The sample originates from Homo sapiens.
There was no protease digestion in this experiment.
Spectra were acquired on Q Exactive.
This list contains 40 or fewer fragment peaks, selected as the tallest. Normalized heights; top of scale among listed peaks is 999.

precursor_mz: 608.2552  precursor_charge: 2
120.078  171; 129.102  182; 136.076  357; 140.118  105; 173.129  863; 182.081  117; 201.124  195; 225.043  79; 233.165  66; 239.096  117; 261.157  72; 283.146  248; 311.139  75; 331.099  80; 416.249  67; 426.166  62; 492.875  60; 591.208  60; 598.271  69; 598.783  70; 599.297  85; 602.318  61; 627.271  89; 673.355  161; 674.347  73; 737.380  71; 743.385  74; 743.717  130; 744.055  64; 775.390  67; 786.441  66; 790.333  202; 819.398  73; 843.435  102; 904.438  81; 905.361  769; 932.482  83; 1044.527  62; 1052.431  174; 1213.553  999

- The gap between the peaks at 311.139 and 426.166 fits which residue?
  They sit 115.027 apart, and that matches aspartate (D) (residue mass 115.027).

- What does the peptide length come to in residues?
  The peptide is 9 residues long.

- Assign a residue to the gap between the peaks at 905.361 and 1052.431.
  The interval measures 147.070 and matches phenylalanine (F), residue mass 147.068.

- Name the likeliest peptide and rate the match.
  YFDYSRSDY
Match probability: 0.99

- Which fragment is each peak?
  136.076 is imm Y, 182.081 is y1, 283.146 is a2, 311.139 is b2, 426.166 is b3, 627.271 is y5, 790.333 is y6, 905.361 is y7, 1052.431 is y8

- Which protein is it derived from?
  Pre-mRNA-splicing factor CWC22 homolog (CWC22, Q9HCG8), residues 45 to 53.

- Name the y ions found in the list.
  y1, y5, y6, y7 and y8.